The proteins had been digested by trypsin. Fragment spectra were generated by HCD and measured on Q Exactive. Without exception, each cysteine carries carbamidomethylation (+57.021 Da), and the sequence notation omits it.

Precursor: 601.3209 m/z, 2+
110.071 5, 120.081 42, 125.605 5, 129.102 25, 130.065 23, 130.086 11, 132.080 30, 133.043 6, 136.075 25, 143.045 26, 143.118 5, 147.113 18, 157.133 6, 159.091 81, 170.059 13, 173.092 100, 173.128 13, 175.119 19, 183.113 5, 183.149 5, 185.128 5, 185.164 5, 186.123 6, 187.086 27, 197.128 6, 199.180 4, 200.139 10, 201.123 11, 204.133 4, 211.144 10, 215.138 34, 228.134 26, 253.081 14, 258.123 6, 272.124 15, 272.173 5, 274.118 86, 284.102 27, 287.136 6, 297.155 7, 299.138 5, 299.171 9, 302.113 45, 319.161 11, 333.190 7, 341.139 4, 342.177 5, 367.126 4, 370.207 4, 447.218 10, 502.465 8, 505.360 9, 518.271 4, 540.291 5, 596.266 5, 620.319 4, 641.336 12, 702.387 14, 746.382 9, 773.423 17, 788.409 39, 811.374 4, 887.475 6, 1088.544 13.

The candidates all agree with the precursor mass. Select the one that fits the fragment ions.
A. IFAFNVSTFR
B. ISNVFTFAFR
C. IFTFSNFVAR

Choice B (ISNVFTFAFR).

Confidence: 99%
Fragment matches: 120.081 immonium F, 173.128 a2, 175.119 y1, 183.113 b2-H2O, 201.123 b2, 297.155 b3-H2O, 540.291 y4, 641.336 y5, 788.409 y6, 887.475 y7, 1088.544 y9